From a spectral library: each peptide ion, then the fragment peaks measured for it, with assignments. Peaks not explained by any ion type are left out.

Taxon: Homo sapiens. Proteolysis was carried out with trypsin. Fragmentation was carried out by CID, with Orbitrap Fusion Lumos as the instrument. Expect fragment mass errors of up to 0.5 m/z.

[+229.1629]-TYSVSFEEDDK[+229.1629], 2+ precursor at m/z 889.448
303.2	3	a1
331.2	11	b1
376.3	82	y1
466.3	5	a2
491.3	62	y2
494.3	20	b2
553.5	7	a3
563.3	9	b3-18
581.4	38	b3
588.4	2	y3-18
606.4	17	y3
652.4	12	a4
662.4	16	b4-18
680.5	39	b4
717.4	4	y4-18
735.5	26	y4
767.5	34	b5
846.4	6	y5-18
864.5	21	y5
865.3	5	y5 isotope
880.5	40	prec-18^2
896.6	7	b6-18
914.7	9	b6
1011.6	25	y6
1043.6	35	b7
1080.6	4	y7-18
1098.5	75	y7
1099.6	6	y7 isotope
1172.6	22	b8
1173.6	3	b8 isotope
1197.7	27	y8
1269.7	3	b9-18
1284.7	42	y9
1285.6	2	y9 isotope
1287.7	85	b9
1288.6	9	b9 isotope
1402.7	100	b10
1403.7	10	b10 isotope
1447.7	27	y10
How sure: 0.99

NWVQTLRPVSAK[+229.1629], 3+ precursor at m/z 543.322
273.2	11	a2
283.2	4	b2-18
284.1	4	b2-17
301.2	20	b2
365.8	7	y5^2
376.4	15	y1
400.3	17	b3
401.2	1	b3 isotope
443.9	17	y6^2
449.9	16	b7^2
500.5	10	y7^2
528.4	3	b4
534.4	8	y3
550.9	16	y8^2
615.0	63	y9^2
627.0	4	b11^2
629.4	2	b5
664.5	100	y10^2
730.5	15	y5
731.4	2	y5 isotope
742.5	3	b6
898.6	3	b7
How sure: 0.99

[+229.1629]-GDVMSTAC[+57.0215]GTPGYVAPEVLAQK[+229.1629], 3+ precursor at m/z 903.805
376.3	14	y1
504.4	22	y2
507.4	19	y7^2
542.9	16	y8^2
575.4	39	y3
605.3	11	b10^2
632.5	6	b4
688.5	19	y4
719.4	5	b5
751.0	71	y12^2
754.9	9	b13-18^2
764.0	30	b13^2
804.5	14	b14-18^2
813.4	33	b14^2
820.5	4	b6
840.0	23	b15-18^2
849.1	56	b15^2
891.6	20	b7
892.5	4	b7 isotope
1002.6	4	b18-18^2
1011.7	23	b18^2
1013.7	94	y7
1014.7	9	y7 isotope
1051.5	15	b8
1068.1	29	b19^2
1084.7	53	y8
1085.7	7	y8 isotope
1094.6	4	b20-18^2
1103.7	30	b20^2
1183.8	23	y9
1184.6	4	y9 isotope
1191.7	8	b10-18
1209.6	100	b10
1210.5	10	b10 isotope
1500.9	15	y12
1501.9	6	y12 isotope
1526.9	4	b13
1625.8	24	b14
1696.9	40	b15
1697.8	6	b15 isotope
How sure: 0.99